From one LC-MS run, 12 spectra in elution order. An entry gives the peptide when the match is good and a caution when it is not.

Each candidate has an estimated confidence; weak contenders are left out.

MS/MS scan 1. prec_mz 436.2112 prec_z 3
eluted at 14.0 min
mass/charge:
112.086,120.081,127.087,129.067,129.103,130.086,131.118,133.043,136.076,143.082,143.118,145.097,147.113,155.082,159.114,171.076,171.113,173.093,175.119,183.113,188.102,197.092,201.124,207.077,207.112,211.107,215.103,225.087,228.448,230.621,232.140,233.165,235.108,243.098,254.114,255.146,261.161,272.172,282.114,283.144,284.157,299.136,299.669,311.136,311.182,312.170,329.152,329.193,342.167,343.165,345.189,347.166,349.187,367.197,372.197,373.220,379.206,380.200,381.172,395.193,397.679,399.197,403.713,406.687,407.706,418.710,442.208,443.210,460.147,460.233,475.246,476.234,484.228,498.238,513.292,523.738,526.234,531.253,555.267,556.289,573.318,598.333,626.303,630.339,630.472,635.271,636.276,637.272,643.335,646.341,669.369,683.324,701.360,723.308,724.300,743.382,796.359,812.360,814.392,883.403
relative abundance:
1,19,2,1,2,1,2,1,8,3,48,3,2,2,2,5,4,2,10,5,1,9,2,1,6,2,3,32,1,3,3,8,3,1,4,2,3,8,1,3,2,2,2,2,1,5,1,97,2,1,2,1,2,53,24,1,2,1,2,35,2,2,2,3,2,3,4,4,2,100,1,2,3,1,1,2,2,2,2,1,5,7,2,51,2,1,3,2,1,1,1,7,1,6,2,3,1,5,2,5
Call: IFYAEGAAHDGR
Confidence: 90%
Chemical formula: C58H83N17O18
Stretches of unproven order: I1-F2
Peak labels:
- 120.081: immonium F
- 175.119: y1
- 233.165: a2
- 136.076: immonium Y
- 683.324: y7
- 883.403: y9
- 812.360: y8
- 442.208: y9++
- 232.140: y2
- 406.687: y8++
- 484.228: y4
- 261.161: b2
- 555.267: y5
- 342.167: y7++
- 523.738: y10++
- 397.679: y8-H2O++
- 626.303: y6
- 347.166: y3
- 112.086: immonium R-NH3

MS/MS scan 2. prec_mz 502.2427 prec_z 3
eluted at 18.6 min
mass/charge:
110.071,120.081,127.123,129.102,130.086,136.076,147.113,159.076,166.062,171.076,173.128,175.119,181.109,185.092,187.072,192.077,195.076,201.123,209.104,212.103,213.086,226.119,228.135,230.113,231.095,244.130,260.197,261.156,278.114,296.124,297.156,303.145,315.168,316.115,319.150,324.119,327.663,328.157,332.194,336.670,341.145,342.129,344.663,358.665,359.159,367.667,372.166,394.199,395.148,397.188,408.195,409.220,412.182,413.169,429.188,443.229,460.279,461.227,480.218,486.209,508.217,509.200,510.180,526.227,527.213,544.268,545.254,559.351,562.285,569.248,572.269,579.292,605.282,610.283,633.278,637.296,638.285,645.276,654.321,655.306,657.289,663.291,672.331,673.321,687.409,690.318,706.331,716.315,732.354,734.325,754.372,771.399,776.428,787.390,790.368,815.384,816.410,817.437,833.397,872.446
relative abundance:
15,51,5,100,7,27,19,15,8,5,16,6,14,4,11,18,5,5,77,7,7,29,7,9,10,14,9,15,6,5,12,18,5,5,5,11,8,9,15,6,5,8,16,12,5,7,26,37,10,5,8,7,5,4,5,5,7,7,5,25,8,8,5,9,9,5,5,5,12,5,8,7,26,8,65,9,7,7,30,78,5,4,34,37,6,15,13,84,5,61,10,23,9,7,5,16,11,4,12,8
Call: AHYGGFTVQT[-18.0106]EANK
Confidence: 50%
Next best: AHYGGFTVQTE[-18.0106]ANK - 10%
The fragments leave the site open.
Peak labels (best match):
- 129.102: y1-H2O
- 716.315: b7-H2O
- 655.306: y6-NH3
- 209.104: b2
- 633.278: b6
- 734.325: b7
- 120.081: immonium F
- 672.331: y6
- 654.321: y6-H2O
- 136.076: immonium Y
- 372.166: b3
- 605.282: a6
- 486.209: b5
- 771.399: y7
- 147.113: y1
- 173.128: int TV-CO
- 815.384: b8-H2O
- 110.071: immonium H
- 261.156: y2
- 332.194: y3
- 181.109: a2
- 244.130: y2-NH3
- 706.331: a7
- 358.665: b7-H2O++
- 833.397: b8
- 754.372: y7-NH3
- 328.157: y6-NH3++
- 408.195: b8-H2O++
- 872.446: y8
- 327.663: y6-H2O++
- 367.667: b7++
- 228.135: int VQ
- 213.086: int T[-18.0106]E
- 212.103: int QT[-18.0106]
- 130.086: y1-NH3
- 278.114: int YGG
- 336.670: y6++
- 429.188: b4
- 544.268: y5
- 412.182: int QT[-18.0106]EA
- 195.076: int T[-18.0106]E-H2O
- 341.145: int QT[-18.0106]E
- 443.229: y4-H2O
- 201.123: int TV
- 315.168: y3-NH3
- 185.092: int T[-18.0106]E-CO

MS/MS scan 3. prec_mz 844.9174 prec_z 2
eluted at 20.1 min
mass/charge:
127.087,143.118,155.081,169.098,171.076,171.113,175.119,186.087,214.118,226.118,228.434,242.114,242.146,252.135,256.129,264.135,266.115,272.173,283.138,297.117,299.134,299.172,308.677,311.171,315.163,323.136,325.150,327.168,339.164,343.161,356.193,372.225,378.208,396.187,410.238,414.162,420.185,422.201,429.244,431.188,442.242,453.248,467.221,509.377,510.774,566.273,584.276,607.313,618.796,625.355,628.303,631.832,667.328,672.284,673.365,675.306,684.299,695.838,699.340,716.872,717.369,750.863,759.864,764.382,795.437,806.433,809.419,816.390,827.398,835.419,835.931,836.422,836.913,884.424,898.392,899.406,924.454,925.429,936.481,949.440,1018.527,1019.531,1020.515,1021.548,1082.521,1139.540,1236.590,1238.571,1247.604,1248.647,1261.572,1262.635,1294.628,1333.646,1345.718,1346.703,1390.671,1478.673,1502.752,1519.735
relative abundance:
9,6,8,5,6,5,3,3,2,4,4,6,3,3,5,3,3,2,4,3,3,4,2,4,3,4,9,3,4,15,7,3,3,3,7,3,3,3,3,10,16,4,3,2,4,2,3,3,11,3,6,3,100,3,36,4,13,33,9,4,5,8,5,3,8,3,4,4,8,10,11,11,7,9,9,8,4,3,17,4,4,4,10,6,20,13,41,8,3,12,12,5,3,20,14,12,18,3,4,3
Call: GLQGPPGPTGQAGEP[+15.9949]GPR
Confidence: 70%
Peak labels:
- 667.328: y14++
- 1236.590: y13
- 695.838: y15++
- 1333.646: y14
- 1082.521: y11
- 1390.671: y15
- 442.242: y4
- 1139.540: y12
- 618.796: y13++
- 699.340: y7
- 127.087: int GP-CO
- 884.424: y9
- 750.863: y16-H2O++
- 155.081: int GP
- 827.398: y8
- 356.193: b4
- 628.303: y6
- 143.118: a2
- 171.076: int P[+15.9949]G
- 759.864: y16++
- 171.113: b2
- 256.129: int GPT
- 453.248: b5
- 283.138: int QGP
- 299.172: b3
- 339.164: b4-NH3
- 1247.604: b14
- 607.313: b7
- 175.119: y1
- 252.135: int GPP
- 186.087: int QG
- 272.173: y2

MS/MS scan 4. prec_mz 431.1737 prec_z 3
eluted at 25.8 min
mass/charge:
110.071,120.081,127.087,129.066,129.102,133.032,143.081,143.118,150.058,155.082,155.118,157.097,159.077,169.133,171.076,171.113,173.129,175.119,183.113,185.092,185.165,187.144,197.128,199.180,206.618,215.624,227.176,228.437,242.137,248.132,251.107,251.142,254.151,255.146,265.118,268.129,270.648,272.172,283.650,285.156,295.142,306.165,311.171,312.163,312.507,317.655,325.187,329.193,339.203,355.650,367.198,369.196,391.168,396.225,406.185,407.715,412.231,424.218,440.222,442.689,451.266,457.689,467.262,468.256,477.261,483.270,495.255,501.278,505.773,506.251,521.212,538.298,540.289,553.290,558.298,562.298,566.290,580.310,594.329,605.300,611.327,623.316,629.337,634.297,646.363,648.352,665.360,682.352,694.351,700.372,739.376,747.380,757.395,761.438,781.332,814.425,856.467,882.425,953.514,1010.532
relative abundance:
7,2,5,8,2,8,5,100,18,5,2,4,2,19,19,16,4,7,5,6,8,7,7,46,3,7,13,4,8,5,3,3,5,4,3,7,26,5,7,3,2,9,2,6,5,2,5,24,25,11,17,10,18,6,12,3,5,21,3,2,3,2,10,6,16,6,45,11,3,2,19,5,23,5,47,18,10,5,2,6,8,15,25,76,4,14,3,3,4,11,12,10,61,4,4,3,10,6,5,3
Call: PSQMEHAMETM
Confidence: 45%
Peak labels:
- 521.212: b9++
- 391.168: b7++
- 150.058: y1
- 355.650: b6++
- 110.071: immonium H
- 185.092: b2
- 157.097: a2
- 781.332: b7
- 285.156: a3
- 251.107: y2
- 295.142: b3-H2O

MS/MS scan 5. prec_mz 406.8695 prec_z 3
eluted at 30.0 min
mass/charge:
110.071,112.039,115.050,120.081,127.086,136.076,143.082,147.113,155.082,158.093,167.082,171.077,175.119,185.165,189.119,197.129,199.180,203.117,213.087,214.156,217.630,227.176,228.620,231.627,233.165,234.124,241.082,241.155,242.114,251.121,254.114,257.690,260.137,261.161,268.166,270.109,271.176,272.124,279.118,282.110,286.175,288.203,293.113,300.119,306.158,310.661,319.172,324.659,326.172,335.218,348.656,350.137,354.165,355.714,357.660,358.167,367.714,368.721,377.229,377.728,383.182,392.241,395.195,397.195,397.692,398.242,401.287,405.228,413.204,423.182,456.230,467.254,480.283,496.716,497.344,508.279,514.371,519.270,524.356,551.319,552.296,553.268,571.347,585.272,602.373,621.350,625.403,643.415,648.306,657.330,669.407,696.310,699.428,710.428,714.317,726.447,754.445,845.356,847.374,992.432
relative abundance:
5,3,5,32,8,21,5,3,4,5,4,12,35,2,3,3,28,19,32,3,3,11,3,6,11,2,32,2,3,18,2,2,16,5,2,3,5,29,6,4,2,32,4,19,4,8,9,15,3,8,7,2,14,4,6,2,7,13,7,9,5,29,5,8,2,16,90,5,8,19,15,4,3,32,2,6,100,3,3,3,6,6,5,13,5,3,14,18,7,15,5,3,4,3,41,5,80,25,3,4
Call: ILFMEEHGSR
Confidence: 99%
Chemical formula: C53H83N15O16S
Stretches of unproven order: G8-S9
Peak labels:
- 714.317: y6
- 175.119: y1
- 120.081: immonium F
- 496.716: y8++
- 199.180: a2
- 845.356: y7
- 423.182: y7++
- 456.230: y4
- 585.272: y5
- 227.176: b2
- 319.172: y3
- 348.656: y6-H2O++
- 357.660: y6++
- 110.071: immonium H
- 158.093: y1-NH3
- 992.432: y8
- 228.620: y4++
- 696.310: y6-H2O

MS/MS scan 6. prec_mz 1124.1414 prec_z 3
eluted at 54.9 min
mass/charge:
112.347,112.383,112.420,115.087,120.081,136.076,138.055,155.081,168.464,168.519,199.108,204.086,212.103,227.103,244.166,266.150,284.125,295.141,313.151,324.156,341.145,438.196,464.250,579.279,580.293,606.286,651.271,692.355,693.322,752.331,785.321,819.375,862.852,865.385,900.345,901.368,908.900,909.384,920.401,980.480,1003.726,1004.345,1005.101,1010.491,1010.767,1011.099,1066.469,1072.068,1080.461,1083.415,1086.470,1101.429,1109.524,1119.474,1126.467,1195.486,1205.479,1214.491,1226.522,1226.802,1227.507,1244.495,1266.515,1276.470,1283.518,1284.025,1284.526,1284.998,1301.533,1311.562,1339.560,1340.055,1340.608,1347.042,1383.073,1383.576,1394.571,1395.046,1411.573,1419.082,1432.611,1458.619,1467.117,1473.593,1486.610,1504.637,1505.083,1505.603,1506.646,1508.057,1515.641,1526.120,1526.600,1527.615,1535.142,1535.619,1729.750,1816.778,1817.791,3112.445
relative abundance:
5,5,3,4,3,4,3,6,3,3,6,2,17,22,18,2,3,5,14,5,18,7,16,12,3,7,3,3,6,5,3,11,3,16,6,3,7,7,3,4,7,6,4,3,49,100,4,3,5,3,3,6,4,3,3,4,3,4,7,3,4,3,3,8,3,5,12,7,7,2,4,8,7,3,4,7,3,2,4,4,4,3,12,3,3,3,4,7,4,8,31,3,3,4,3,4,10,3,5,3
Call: GGPEPPASGEMDDNSLSPEAC[+57.0215]YEC[+57.0215]KIN[+0.9840]GYPK
Confidence: 98%
Chemical formula: C141H212N36O54S3
Stretches of unproven order: G1-P3, P6-A7, G9-L16, P18-E19, C21-Y22, C24-K25, G28-Y29, P30-K31
Peak labels:
- 1515.641: y27++
- 341.145: b4
- 244.166: y2
- 212.103: b3
- 464.250: y4
- 865.385: y14++
- 313.151: a4
- 579.279: y5
- 1467.117: y26++
- 1729.750: y14
- 1340.055: b25++
- 1383.576: y24++ M+1
- 908.900: y15++
- 606.286: b7
- 438.196: b5
- 693.322: b8
- 1817.791: y15 M+1
- 324.156: int PEP
- 752.331: y12++
- 1339.560: y23++
- 1109.524: y9
- 980.480: y8
- 136.076: immonium Y
- 1383.073: y24++
- 1506.646: y27-H2O++
- 1432.611: y11
- 1816.778: y15
- 692.355: y6
- 284.125: int GPE
- 1486.610: y12-NH3
- 1458.619: y26-NH3++
- 1473.593: b28-H2O++
- 266.150: int PPA

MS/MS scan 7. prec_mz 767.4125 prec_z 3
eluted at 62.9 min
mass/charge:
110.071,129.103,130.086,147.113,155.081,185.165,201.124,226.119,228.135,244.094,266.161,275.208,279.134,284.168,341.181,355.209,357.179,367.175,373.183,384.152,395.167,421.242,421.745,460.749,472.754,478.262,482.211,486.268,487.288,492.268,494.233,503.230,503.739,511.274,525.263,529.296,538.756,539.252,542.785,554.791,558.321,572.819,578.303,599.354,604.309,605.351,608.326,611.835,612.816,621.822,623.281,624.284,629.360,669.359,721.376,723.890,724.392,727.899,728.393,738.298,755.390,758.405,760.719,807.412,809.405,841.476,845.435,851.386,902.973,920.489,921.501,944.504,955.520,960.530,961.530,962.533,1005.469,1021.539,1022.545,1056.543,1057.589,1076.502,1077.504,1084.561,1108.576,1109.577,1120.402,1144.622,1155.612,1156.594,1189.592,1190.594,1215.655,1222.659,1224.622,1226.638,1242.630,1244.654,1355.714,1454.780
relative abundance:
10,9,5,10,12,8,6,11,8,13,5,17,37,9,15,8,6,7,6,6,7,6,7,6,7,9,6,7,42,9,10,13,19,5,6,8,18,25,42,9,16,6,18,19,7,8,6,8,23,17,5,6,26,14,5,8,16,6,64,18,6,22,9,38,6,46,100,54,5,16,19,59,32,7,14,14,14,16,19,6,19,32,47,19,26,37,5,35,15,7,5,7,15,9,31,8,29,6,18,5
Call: RTDILEINEASLVSEAAPDKK with an M+1 precursor
Confidence: 99%
Chemical formula: C98H167N27O36
Stretches of unproven order: R1-T2, P18-D19
Peak labels:
- 845.435: y8
- 728.393: b6
- 944.504: y9
- 841.476: b7
- 542.785: b9++
- 487.288: y4
- 1144.622: y11
- 955.520: b8
- 1224.622: b11-H2O
- 1242.630: b11
- 629.360: y6
- 612.816: b11-H2O++
- 758.405: y7
- 1057.589: y10
- 599.354: b5
- 1084.561: b9
- 1355.714: b12
- 578.303: b10++
- 275.208: y2
- 621.822: b11++
- 1021.539: y19++
- 558.321: y5
- 1215.655: y12
- 341.181: int PDK
- 669.359: b12-H2O++
- 244.094: int NE
- 147.113: y1
- 478.262: b8++
- 129.103: y1-H2O
- 228.135: int IN
- 529.296: y10++
- 472.754: y9++
- 486.268: b4
- 421.745: b7++ M+1
- 357.179: int EIN
- 727.899: b13++
- 201.124: int SL
- 572.819: y11++
- 608.326: y12++
- 373.183: b3
- 421.242: b7++
- 130.086: y1-NH3
- 1454.780: b13

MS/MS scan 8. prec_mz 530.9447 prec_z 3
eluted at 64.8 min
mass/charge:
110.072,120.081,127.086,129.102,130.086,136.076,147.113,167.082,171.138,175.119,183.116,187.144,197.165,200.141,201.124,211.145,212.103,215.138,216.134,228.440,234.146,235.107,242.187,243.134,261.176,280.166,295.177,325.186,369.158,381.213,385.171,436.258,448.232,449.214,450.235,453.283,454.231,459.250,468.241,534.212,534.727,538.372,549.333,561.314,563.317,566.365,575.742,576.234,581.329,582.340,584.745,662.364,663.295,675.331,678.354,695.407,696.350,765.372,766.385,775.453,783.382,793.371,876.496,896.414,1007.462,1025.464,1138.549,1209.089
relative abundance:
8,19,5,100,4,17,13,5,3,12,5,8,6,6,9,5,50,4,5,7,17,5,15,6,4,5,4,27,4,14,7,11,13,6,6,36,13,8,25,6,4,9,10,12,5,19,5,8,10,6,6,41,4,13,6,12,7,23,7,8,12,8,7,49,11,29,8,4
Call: KIPNIEMS[-18.0106]DLSFSK
Confidence: 65%
Next best: KIPNIEMSD[-18.0106]LSFSK - 20%
The fragments leave the site open.
Peak labels (best match):
- 129.102: y1-H2O
- 212.103: int PN
- 896.414: y8
- 453.283: b4
- 1025.464: y9
- 325.186: int IPN
- 468.241: y4
- 765.372: y7
- 566.365: b5
- 120.081: immonium F
- 234.146: y2
- 242.187: b2
- 381.213: y3
- 454.231: int PNIE
- 448.232: b8++
- 675.331: y12++
- 147.113: y1
- 695.407: b6
- 436.258: b4-NH3
- 1007.462: y9-H2O
- 549.333: b5-NH3
- 581.329: y5
- 201.124: int LS
- 538.372: a5
- 1138.549: y10
- 696.350: y6
- 385.171: int S[-18.0106]DLS
- 243.134: int IE
- 678.354: y6-H2O
- 450.235: y4-H2O
- 235.107: int SF
- 216.134: y2-H2O
- 211.145: int IP
- 563.317: y5-H2O
- 130.086: y1-NH3
- 215.138: int IE-CO

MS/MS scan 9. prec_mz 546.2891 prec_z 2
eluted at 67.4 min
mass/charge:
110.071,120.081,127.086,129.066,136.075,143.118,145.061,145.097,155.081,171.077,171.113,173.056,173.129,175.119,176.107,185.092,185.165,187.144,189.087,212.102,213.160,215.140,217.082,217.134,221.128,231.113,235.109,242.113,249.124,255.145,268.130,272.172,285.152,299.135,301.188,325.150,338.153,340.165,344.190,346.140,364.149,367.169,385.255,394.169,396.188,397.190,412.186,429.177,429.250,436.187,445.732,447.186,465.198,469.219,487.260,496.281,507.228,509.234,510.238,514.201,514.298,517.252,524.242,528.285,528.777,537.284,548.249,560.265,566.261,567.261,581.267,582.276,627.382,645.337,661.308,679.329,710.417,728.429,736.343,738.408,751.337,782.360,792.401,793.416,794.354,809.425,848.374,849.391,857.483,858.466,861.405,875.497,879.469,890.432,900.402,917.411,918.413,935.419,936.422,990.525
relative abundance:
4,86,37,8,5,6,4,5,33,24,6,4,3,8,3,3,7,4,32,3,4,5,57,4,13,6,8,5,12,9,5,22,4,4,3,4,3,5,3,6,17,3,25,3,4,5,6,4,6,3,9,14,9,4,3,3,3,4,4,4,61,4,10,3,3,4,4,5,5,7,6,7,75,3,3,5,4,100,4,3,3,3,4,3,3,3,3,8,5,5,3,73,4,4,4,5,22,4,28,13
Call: TDFTLELPR
Confidence: 99%
Chemical formula: C49H78N12O16
Stretches of unproven order: none
Peak labels:
- 728.429: y6
- 120.081: immonium F
- 627.382: y5
- 875.497: y7
- 514.298: y4
- 217.082: b2
- 189.087: a2
- 385.255: y3
- 272.172: y2
- 364.149: b3
- 447.186: b4-H2O
- 990.525: y8
- 221.128: int FT-CO
- 249.124: int FT
- 255.145: y2-NH3
- 465.198: b4
- 175.119: y1
- 429.250: y7-H2O++
- 346.140: b3-H2O
- 231.113: int FT-H2O
- 560.265: b5-H2O
- 215.140: int TL
- 857.483: y7-H2O
- 858.466: y7-NH3
- 537.284: parent-H2O++
- 187.144: int TL-CO
- 710.417: y6-H2O

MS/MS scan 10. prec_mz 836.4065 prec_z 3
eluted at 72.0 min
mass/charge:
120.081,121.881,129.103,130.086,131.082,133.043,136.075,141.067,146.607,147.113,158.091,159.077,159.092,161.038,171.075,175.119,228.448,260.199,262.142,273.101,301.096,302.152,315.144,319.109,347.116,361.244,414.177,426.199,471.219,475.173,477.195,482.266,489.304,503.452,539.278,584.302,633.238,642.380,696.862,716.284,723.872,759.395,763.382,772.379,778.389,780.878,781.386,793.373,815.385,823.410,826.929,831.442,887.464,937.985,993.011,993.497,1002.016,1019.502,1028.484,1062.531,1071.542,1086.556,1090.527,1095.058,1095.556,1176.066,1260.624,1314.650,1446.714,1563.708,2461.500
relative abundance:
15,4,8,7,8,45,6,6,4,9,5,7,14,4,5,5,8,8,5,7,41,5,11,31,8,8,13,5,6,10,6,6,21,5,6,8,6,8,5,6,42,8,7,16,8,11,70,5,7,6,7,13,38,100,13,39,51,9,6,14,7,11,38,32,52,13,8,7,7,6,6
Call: GTC[+57.0215]WQTVIDGRC[+57.0215]EININ[+0.9840]GATLK
Confidence: 85%
Next best: GTC[+57.0215]WQTVIDGRC[+57.0215]EIN[+0.9840]INGATLK - 15%
The fragments leave the site open.
Chemical formula: C105H171N31O36S2
Stretches of unproven order: G1-T2, V7-I8, G10-N17, G18-A19
Peak labels (best match):
- 937.985: y17++
- 781.386: y14++
- 1095.556: y19++ M+1
- 1002.016: y18++
- 133.043: immonium C(cam)
- 723.872: y13++
- 301.096: b3-H2O
- 993.497: y18-NH3++
- 887.464: y16++
- 1095.058: y19++
- 319.109: b3
- 489.304: y5
- 772.379: y14-H2O++
- 159.092: immonium W
- 993.011: y18-H2O++
- 315.144: int WQ
- 475.173: int C[+57.0215]WQ
- 147.113: y1
- 347.116: int C[+57.0215]W
- 129.103: y1-H2O
- 361.244: y3
- 260.199: y2
- 131.082: a2
- 130.086: y1-NH3
- 159.077: b2
- 716.284: b6-H2O
- 633.238: b5
- 141.067: b2-H2O

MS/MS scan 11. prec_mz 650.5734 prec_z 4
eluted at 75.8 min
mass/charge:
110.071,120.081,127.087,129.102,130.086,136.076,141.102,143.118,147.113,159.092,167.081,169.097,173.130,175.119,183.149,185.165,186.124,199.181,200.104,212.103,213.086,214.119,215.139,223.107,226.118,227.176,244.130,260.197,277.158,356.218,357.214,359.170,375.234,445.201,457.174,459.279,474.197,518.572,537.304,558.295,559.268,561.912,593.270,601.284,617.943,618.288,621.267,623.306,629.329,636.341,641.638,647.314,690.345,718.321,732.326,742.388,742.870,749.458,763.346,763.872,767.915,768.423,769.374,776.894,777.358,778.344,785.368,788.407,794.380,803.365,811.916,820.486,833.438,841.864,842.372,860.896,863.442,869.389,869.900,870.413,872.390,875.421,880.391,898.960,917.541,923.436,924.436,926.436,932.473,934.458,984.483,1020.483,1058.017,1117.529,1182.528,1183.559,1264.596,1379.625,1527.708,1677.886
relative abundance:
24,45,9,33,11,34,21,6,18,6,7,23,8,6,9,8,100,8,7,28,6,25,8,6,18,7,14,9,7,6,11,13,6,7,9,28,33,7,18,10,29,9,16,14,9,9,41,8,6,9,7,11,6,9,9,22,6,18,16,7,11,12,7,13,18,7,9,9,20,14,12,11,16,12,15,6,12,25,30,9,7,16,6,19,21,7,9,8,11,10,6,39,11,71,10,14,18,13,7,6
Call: DKIEDMAMMTHLHEPAVLYNLK
Confidence: 99%
Chemical formula: C114H183N29O34S3
Stretches of unproven order: D1-K2, E4-D5, T10-H13, V17-L18, Y19-N20
Peak labels:
- 136.076: immonium Y
- 129.102: y1-H2O
- 459.279: y8++
- 110.071: immonium H
- 917.541: y8
- 898.960: y15++
- 147.113: y1
- 226.118: b2-H2O
- 749.458: y6
- 777.358: b13++
- 537.304: y4
- 833.438: y14++
- 842.372: b14++ M+1
- 244.130: b2
- 601.284: b5
- 803.365: b7
- 841.864: b14++
- 768.423: y13++ M+1
- 767.915: y13++
- 357.214: b3
- 130.086: y1-NH3
- 820.486: y7
- 260.197: y2
- 732.326: b6
- 518.572: b13+++
- 375.234: y6++

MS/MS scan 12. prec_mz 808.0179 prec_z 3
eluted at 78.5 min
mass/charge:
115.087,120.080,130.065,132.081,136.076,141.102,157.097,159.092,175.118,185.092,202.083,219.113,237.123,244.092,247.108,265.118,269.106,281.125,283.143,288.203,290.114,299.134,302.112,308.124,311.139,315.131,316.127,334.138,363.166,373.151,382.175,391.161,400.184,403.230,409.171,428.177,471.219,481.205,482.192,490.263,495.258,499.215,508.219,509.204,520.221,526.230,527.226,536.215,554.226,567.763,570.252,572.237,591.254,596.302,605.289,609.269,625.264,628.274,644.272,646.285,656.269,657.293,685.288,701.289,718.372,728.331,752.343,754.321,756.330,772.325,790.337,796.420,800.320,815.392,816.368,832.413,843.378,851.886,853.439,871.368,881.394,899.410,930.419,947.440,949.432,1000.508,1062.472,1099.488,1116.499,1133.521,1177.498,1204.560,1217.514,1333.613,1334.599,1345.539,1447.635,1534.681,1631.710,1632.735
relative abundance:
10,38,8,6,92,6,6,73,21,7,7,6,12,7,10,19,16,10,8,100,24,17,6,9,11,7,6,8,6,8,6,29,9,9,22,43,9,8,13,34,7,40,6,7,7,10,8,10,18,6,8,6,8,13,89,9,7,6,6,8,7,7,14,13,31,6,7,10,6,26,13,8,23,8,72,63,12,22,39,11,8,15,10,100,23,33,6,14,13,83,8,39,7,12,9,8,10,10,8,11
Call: GSYTYFAPSNEAWDNLDSDIR with an M+1 precursor
Confidence: 90%
Chemical formula: C107H149N27O38
Stretches of unproven order: G1-Y3
Peak labels:
- 288.203: y2
- 947.440: y8
- 136.076: immonium Y
- 605.289: y5
- 1133.521: y9
- 159.092: immonium W
- 816.368: y14++
- 832.413: y7
- 428.177: int PSNE
- 499.215: int PSNEA
- 1204.560: y10
- 120.080: immonium F
- 490.263: y4
- 718.372: y6
- 391.161: b4-H2O
- 772.325: b7-H2O
- 290.114: b3-H2O
- 851.886: y15++
- 409.171: b4
- 175.118: y1
- 265.118: int YT
- 554.226: b5-H2O
- 299.134: int PSN
- 701.289: b6-H2O
- 790.337: b7
- 1116.499: y9-NH3
- 843.378: y15-NH3++
- 237.123: y4-NH3++
- 1333.613: y11
- 311.139: int YF
- 1447.635: y12
- 1534.681: y13
- 247.108: int YT-H2O
- 281.125: int PSN-H2O
- 930.419: y8-NH3
- 308.124: b3
- 403.230: y3
- 283.143: int YF-CO
- 373.151: int AWD
- 815.392: y7-NH3
- 1631.710: y14
- 244.092: int NE
- 1217.514: b11
- 202.083: int SN
- 185.092: int PS
- 315.131: int NEA
- 219.113: int FA
- 157.097: int PS-CO
- 302.112: int WD
- 382.175: int YFA
- 572.237: b5

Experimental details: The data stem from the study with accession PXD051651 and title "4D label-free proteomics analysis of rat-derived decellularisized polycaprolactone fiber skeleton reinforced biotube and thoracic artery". The sample analysed here came from Rattus norvegicus. The study profiles the proteins in two decellularized rat-derived scaffolds to judge their capacity to induce vascular regeneration as vascular grafts. It compares a decellularized polycaprolactone fiber skeleton reinforced biotube with decellularized thoracic artery using label-free proteomics. Digestion protease: trypsin. Spectra were acquired by HCD fragmentation; the instrument was Orbitrap Fusion.